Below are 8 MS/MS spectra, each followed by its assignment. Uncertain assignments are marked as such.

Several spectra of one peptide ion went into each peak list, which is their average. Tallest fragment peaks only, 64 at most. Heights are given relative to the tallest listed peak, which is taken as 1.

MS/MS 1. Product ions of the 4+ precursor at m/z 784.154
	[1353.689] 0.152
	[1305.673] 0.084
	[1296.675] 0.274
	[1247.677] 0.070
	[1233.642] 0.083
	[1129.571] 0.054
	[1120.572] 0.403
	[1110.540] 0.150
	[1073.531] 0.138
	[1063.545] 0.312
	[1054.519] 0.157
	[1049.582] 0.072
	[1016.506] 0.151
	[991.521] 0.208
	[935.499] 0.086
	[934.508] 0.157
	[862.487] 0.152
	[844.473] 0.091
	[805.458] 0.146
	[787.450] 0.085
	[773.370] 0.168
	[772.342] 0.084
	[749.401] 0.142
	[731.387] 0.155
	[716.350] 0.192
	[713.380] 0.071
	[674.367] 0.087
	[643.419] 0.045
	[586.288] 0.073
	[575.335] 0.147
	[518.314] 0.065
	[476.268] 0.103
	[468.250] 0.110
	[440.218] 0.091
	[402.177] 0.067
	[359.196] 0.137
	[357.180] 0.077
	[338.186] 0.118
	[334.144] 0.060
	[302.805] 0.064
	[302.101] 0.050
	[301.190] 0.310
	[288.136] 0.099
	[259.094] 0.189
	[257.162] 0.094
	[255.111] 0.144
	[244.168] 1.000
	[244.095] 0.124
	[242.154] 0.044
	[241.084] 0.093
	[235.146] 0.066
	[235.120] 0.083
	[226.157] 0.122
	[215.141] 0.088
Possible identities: {"HPLAVSSLEELAN[Deamidated]GTFLPAIGEIDELDPKG": "strong, 90%"}
Formula: C140H221N33O48; Taxon: Escherichia coli; Residues the ladder does not order: H1-P2, L3-V5, S6-L8, L11-A12, N13-L17, P18-I23, D24-D27, P28-G30
Peak identities:
235.120 → b2
242.154 → internal AIG
244.095 → internal AN[Deamidated]G
301.190 → y3
357.180 → internal LAN[Deamidated]G
468.250 → internal PAIGE
518.314 → b5
674.367 → b7-H2O
773.370 → y7
787.450 → b8-H2O
805.458 → b8
934.508 → b9
935.499 → b9 iso1
1054.519 → y10-H2O
1063.545 → b10
1247.677 → b12
1353.689 → y13

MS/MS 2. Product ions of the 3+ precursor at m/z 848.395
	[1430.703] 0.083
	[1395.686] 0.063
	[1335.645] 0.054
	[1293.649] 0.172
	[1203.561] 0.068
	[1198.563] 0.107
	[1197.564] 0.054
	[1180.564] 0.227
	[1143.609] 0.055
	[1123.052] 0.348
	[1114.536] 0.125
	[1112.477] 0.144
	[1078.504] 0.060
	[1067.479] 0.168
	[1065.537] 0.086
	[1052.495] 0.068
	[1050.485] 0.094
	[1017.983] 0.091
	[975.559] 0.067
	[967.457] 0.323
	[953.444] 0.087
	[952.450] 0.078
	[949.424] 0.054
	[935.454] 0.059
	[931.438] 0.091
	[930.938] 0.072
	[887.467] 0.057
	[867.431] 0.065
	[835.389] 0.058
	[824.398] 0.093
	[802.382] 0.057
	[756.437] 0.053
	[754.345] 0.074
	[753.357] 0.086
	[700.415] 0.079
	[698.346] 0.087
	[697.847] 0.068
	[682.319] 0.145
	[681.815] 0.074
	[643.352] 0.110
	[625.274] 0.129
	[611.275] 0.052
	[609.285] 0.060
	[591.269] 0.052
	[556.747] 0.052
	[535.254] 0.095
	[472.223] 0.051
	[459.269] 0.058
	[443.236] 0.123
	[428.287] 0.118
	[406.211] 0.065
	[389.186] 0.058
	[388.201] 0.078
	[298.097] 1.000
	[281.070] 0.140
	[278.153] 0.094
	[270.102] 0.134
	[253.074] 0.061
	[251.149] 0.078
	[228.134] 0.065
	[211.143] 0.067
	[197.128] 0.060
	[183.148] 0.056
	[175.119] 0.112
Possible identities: {"HC[Carbamidomethyl]PLTPEN[Deamidated]YHLLNEAAFEQMK": "moderate, 80%", "HC[Carbamidomethyl]PLTPENYHLLN[Deamidated]EAAFEQMK": "very weak, 20%"}
Taxon: Escherichia coli
Peak identities under the best match:
183.148 → internal PL-CO
211.143 → internal PL
228.134 → internal LN
251.149 → internal HL
270.102 → a2
278.153 → y2
298.097 → b2
388.201 → y3-H2O
389.186 → y3-NH3
406.211 → y3
472.223 → internal C[Carbamidomethyl]PLT
535.254 → y4
591.269 → b5-H2O
609.285 → b5
682.319 → y5
753.357 → y6
824.398 → y7
835.389 → b7
931.438 → b16(2+)
953.444 → y8
1067.479 → y9
1114.536 → y19-H2O(2+)
1180.564 → y10
1203.561 → y20(2+)
1293.649 → y11
1430.703 → y12

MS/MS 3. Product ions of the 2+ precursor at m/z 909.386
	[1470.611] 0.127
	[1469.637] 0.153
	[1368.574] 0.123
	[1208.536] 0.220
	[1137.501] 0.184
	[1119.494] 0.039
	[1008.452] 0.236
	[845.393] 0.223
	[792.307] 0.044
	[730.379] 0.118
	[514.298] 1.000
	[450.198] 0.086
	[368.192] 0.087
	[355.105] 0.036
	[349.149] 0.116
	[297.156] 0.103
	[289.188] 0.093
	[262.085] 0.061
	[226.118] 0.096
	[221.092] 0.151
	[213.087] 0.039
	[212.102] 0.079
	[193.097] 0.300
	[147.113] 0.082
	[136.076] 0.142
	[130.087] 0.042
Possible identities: {"GYQTC[Carbamidomethyl]AEYDTDPQAAK": "very strong, 99%"}
Formula: C76H112N20O30S; Taxon: Escherichia coli; Residues the ladder does not order: G1-Y2, T10-D11, P12-Q13
Peak identities:
130.087 → y1-NH3
136.076 → Y immonium
147.113 → y1
193.097 → a2
213.087 → internal DP
221.092 → b2
226.118 → internal PQ
262.085 → internal TC[Carbamidomethyl]
289.188 → y3
297.156 → internal PQA
349.149 → b3
368.192 → internal PQAA
450.198 → b4
514.298 → y5
730.379 → y7
792.307 → b7-H2O
845.393 → y8
1008.452 → y9
1119.494 → y10-H2O
1137.501 → y10
1208.536 → y11
1368.574 → y12
1469.637 → y13

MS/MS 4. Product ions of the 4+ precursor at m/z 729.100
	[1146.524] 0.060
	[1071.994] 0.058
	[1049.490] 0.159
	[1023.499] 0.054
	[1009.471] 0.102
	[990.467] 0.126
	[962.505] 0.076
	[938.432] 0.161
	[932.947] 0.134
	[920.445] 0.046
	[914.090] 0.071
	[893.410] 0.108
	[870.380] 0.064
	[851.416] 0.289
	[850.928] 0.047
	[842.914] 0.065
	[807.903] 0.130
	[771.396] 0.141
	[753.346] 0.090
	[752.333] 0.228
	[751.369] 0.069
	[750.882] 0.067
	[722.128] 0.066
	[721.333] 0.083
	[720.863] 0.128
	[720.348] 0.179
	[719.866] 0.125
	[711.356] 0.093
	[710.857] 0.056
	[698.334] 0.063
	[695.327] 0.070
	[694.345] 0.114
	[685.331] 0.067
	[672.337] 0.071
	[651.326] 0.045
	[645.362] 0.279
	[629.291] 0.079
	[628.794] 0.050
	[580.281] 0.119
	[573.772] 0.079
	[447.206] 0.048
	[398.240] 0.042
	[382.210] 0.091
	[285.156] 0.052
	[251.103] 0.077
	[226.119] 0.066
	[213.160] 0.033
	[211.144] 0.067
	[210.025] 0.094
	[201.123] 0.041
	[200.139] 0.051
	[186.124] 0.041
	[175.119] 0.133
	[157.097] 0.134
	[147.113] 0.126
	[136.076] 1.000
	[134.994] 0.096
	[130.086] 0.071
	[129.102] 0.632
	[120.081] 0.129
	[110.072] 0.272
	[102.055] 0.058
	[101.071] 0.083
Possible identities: {"GVQDKGSVYDYSNLIQHASVGN[Deamidated]NQYR": "strong, 90%", "GVQDKGSVYDYSNLIQHASVGNN[Deamidated]QYR": "very weak, 10%"}
Formula: C125H189N37O44; Residues the ladder does not order: G1-V2, D4-S7, Y11-S12, I15-Q16, S19-V20, G21-N22, N23-Y25
Peak identities under the best match:
101.071 → Q immonium
110.072 → H immonium
129.102 → a2
136.076 → Y immonium
157.097 → b2
175.119 → y1
186.124 → internal KG
251.103 → internal YS
285.156 → b3
573.772 → y10(2+)
580.281 → y4
628.794 → y11-H2O(2+)
629.291 → y11-NH3(2+)
672.337 → b7
685.331 → y12-H2O(2+)
694.345 → y12(2+)
750.882 → y13(2+)
752.333 → y6
753.346 → y6 iso1
771.396 → b8
807.903 → y14(2+)
842.914 → y15-NH3(2+)
932.947 → y16(2+)
938.432 → y8
990.467 → y17(2+)
1009.471 → y9
1023.499 → b19-NH3(2+)
1049.490 → b10
1071.994 → y18(2+)
1146.524 → y10

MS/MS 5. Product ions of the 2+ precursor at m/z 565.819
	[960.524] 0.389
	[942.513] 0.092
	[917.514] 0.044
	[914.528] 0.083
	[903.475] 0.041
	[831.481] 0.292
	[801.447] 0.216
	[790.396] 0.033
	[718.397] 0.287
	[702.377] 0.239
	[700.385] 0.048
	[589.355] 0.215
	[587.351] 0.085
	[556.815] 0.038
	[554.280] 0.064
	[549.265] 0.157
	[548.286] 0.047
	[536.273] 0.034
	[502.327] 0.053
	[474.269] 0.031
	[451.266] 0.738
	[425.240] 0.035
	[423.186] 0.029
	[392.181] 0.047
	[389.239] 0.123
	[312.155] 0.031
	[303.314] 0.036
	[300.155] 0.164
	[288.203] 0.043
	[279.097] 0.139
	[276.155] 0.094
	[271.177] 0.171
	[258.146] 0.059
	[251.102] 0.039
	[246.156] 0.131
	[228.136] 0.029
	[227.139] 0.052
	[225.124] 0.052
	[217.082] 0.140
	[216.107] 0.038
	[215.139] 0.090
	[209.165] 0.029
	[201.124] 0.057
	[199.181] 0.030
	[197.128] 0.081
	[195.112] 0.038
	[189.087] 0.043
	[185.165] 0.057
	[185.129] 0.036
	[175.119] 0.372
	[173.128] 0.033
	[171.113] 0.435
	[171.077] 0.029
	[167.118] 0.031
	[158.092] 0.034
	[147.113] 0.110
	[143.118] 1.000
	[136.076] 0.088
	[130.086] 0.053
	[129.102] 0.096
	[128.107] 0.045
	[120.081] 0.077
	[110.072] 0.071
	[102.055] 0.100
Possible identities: {"GIELESLLEK": "very strong, 99%"}
Formula: C50H87N11O18; Residues the ladder does not order: G1-I2
Peak identities:
102.055 → E immonium
129.102 → y1-H2O
130.086 → y1-NH3
143.118 → a2
147.113 → y1
171.113 → b2
173.128 → internal SL-CO
189.087 → internal ES-CO
201.124 → internal SL
217.082 → internal ES
258.146 → y2-H2O
276.155 → y2
300.155 → b3
389.239 → y3
502.327 → y4
556.815 → precursor-H2O(2+)
589.355 → y5
700.385 → y6-H2O
718.397 → y6
831.481 → y7
942.513 → y8-H2O
960.524 → y8

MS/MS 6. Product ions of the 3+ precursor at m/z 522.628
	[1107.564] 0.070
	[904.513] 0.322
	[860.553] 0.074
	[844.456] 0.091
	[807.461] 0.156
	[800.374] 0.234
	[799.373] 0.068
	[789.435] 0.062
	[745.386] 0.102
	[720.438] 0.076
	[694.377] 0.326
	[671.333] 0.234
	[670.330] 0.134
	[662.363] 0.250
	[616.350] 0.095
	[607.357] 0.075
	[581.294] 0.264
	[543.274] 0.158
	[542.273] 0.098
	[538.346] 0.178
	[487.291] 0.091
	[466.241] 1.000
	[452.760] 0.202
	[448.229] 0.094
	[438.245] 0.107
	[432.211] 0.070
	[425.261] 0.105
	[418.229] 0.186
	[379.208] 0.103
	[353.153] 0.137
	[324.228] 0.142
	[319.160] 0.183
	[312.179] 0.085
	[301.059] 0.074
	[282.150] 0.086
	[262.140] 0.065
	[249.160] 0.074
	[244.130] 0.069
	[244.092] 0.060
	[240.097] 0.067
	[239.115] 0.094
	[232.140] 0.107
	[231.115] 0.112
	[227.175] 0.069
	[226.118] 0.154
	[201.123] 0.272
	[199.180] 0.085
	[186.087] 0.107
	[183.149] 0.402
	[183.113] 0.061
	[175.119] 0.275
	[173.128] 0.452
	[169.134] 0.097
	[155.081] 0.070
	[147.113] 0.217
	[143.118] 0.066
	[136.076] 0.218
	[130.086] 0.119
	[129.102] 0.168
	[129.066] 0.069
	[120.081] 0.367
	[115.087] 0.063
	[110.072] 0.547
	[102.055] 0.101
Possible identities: {"HTNLPVPLIYVGDK": "very strong, 99%"}
Formula: C73H116N18O20; Taxon: Escherichia coli; Residues the ladder does not order: H1-T2
Peak identities:
110.072 → H immonium
129.102 → y1-H2O
130.086 → y1-NH3
136.076 → Y immonium
147.113 → y1
199.180 → internal LI-CO
227.175 → internal LI
239.115 → b2
244.130 → y2-H2O
262.140 → y2
282.150 → b5(2+)
319.160 → y3
324.228 → internal PLI
353.153 → b3
418.229 → y4
438.245 → a4
448.229 → b4-H2O
452.760 → y8(2+)
466.241 → b4
487.291 → internal PLIY
581.294 → y5
607.357 → y11(2+)
662.363 → b6
694.377 → y6
807.461 → y7
904.513 → y8

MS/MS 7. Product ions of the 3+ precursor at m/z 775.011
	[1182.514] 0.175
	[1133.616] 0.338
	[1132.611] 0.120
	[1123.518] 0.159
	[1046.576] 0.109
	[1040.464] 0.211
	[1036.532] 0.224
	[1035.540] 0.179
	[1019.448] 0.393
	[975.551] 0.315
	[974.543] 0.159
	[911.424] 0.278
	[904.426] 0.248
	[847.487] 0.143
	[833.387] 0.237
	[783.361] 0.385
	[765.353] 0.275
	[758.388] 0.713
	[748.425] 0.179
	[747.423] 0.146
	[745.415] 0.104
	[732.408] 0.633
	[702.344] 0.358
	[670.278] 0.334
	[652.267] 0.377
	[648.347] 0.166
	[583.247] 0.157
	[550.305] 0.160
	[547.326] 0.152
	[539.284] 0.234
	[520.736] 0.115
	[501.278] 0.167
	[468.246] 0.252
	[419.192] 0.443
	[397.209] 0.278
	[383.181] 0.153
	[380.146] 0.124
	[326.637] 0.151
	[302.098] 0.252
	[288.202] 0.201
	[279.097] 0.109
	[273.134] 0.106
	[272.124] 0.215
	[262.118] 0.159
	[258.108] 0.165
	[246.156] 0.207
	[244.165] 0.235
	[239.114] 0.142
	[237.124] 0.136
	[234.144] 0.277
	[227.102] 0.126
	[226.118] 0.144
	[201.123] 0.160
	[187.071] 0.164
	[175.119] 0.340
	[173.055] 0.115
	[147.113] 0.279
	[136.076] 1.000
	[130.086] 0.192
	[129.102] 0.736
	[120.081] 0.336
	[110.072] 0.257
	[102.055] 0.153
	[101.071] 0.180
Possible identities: {"HTSQESLQETYDAMYAAYSK": "very strong, 99%"}
Formula: C100H147N25O37S; Taxon: Escherichia coli; Residues the ladder does not order: H1-T2, S3-E5
Peak identities:
101.071 → Q immonium
102.055 → E immonium
110.072 → H immonium
129.102 → y1-H2O
130.086 → y1-NH3
136.076 → Y immonium
147.113 → y1
187.071 → internal DA
201.123 → internal SL
234.144 → y2
239.114 → b2
258.108 → internal QE
279.097 → internal YD
326.637 → b6-H2O(2+)
380.146 → internal TYD
383.181 → b7-H2O(2+)
397.209 → y3
468.246 → y4
520.736 → b9(2+)
539.284 → y5
583.247 → b5
652.267 → b6-H2O
670.278 → b6
702.344 → y6
765.353 → b7-H2O
783.361 → b7
833.387 → y7
904.426 → y8
911.424 → b8
1019.448 → y9
1040.464 → b9
1182.514 → y10

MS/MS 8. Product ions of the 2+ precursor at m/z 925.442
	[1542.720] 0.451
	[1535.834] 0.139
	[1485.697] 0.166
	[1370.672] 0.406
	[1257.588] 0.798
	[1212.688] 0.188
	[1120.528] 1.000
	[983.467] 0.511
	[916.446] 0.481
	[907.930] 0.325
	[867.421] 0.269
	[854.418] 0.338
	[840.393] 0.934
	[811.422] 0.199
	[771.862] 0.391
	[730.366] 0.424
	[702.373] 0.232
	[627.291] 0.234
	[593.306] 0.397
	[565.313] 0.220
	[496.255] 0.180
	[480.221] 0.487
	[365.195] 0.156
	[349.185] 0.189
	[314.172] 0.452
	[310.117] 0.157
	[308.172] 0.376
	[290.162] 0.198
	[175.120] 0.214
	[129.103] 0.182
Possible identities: {"GLHGDLHHENIMFSSR": "very strong, 99%"}
Formula: C79H120N26O24S; Residues the ladder does not order: G1-L2, N10-I11
Peak identities:
175.120 → y1
290.162 → b3-H2O
308.172 → b3
310.117 → internal HGD
349.185 → y3
365.195 → b4
480.221 → b5
496.255 → y4
565.313 → a6
593.306 → b6
627.291 → y5
702.373 → a7
730.366 → b7
771.862 → y13(2+)
840.393 → y14(2+)
854.418 → y7
867.421 → b8
916.446 → precursor-H2O(2+)
983.467 → y8
1120.528 → y9
1257.588 → y10
1370.672 → y11
1485.697 → y12
1542.720 → y13

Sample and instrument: Taxon: Escherichia coli. Fragment ions were generated by HCD.